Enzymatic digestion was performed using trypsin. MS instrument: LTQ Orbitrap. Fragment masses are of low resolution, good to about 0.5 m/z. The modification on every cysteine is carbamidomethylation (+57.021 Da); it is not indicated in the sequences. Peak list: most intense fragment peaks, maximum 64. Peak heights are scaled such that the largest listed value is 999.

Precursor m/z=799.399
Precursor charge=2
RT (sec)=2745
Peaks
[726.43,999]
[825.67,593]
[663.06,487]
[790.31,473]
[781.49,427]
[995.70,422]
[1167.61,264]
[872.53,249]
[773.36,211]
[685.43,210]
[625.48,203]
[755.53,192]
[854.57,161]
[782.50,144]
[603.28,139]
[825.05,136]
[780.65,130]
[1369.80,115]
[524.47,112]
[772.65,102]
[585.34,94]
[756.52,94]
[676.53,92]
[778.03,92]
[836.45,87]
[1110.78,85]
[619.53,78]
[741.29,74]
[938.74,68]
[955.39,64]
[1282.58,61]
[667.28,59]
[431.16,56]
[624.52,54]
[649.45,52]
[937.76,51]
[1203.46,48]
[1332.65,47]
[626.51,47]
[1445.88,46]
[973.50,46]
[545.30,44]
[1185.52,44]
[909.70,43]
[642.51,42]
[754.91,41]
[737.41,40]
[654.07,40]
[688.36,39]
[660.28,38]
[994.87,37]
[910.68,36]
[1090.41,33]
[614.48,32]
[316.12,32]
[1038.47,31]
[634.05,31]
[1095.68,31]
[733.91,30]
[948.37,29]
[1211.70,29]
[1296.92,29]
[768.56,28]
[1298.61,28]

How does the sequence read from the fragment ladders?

With m/z 799.399 and charge 2+, the precursor has a neutral mass of 1596.783 Da.

y series read C-terminus first; origin at water plus a proton (19.018):
y? 524.47: +505.45 = an unassigned stretch
y? 625.48: +101.01 = T
y? 726.43: +100.95 = T
y? 825.67: +99.24 = V
y? 938.74: +113.07 = L/I
y? 995.70: +56.96 = G
y? 1110.78: +115.08 = D
y? 1167.61: +56.83 = G
y? 1369.80: +202.19 = a gap that may be A + M, or D + S, or T + T (this step gives no order)
Taking the last y ion from MH+ leaves 227.99 = a gap that may be D + L/I, or E + V, or M + P, or N + N (this step gives no order)

b series, reading in from the N-terminus, initial value a proton (1.007):
b? 316.12: +315.11 = a gap that may be E + W (this step gives no order)
b? 431.16: +115.04 = D
b? 603.28: +172.12 = a gap that may be A + T, or D + G (this step gives no order)
b? 660.28: +57.00 = G
b? 773.36: +113.08 = L/I
b? 872.53: +99.17 = V
b? 973.50: +100.97 = T
b? 1203.46: +229.96 = a gap that may be D + D, or E + T, or M + V (this step gives no order)
b? 1332.65: +129.19 = E
b? 1445.88: +113.23 = L/I
From the last b ion to the whole peptide (MH+, less water): 133.90 = an unassigned stretch

Between the cleavages of b 316.12 and y 1369.80, by the precursor mass: 87.12 = S
Between the cleavages of b 1203.46 and y 524.47, by the precursor mass: 129.13 = E

That gives [227.99 Da]SDGDGLVTTEEL[133.90 Da]; these steps do not settle the rest. Mass does not tell L from I, so L stands for either.

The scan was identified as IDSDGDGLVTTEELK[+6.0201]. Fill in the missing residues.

ID weighs 228.111, for the gap of 227.99.
K[+6.0201] weighs 134.115, for the gap of 133.90.
Total: 1596.783 Da calculated, 1596.783 Da from the precursor.

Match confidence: confident
Annotated peaks:
524.47	y4
625.48	y5
726.43	y6
825.67	y7
938.74	y8
995.70	y9
1110.78	y10
1167.61	y11
1369.80	y13
685.43	y13++
316.12	b3
431.16	b4
603.28	b6
660.28	b7
773.36	b8
872.53	b9
973.50	b10
1203.46	b12
1332.65	b13
1445.88	b14
676.53	y13-H2O++
585.34	b6-H2O
755.53	b8-H2O
854.57	b9-H2O
1185.52	b12-H2O
790.31	precursor-H2O++
626.51	y5 iso1
756.52	b8-H2O iso1